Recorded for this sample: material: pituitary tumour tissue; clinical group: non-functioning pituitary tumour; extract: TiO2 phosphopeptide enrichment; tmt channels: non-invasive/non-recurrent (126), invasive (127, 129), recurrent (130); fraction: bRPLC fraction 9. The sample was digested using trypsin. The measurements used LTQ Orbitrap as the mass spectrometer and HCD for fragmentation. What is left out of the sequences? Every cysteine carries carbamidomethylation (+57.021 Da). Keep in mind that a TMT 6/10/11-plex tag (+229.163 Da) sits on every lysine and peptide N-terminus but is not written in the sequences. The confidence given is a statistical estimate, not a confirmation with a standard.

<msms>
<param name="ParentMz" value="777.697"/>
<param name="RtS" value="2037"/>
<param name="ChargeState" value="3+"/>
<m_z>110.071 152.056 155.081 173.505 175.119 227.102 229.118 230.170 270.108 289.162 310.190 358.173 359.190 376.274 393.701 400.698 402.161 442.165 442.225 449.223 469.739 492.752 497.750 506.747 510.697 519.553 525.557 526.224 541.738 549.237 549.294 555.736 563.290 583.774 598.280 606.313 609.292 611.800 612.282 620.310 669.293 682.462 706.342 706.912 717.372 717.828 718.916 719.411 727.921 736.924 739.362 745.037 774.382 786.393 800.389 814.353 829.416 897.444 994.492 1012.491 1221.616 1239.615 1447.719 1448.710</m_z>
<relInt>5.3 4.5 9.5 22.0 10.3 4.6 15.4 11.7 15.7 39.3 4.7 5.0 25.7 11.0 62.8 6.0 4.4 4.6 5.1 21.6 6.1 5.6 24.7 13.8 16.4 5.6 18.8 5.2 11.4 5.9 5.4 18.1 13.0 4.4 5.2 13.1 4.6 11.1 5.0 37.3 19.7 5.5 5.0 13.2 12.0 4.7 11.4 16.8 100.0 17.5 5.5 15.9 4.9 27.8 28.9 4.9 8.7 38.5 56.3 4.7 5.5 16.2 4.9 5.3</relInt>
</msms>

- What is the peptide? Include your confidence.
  {"SREDS[+79.9663]PELNPPPGIEDNR": 0.99}

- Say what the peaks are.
  155.081 internal-PG
175.119 y1
227.102 internal-PE
230.170 cleaved tag
289.162 y2
359.190 b4++
393.701 b5-H3PO4++
400.698 y7++
442.225 b6-H3PO4++
449.223 y8++
497.750 y9++
506.747 b7-H3PO4++
555.736 b7++
563.290 b8-H3PO4++
609.292 internal-PPGIED
612.282 b8++
620.310 b9-H3PO4++
669.293 b9++
717.372 b4
717.828 b10++
745.037 p-H3PO4+++
786.393 b5-H3PO4
800.389 y7
897.444 y8
994.492 y9
1012.491 b7-H3PO4
1221.616 y11
1239.615 b9-H3PO4
1447.719 y13

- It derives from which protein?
  Histone-lysine N-methyltransferase 2A (KMT2A, Q03164), residues 1854 to 1871.

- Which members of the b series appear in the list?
  b4, b7, b8, b9 and b10.

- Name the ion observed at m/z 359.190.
  m/z 359.190 is identified as b4++, representing the first 4 residues (SRED), charge 2+.

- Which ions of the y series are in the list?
  y1, y2, y7, y8, y9, y11 and y13.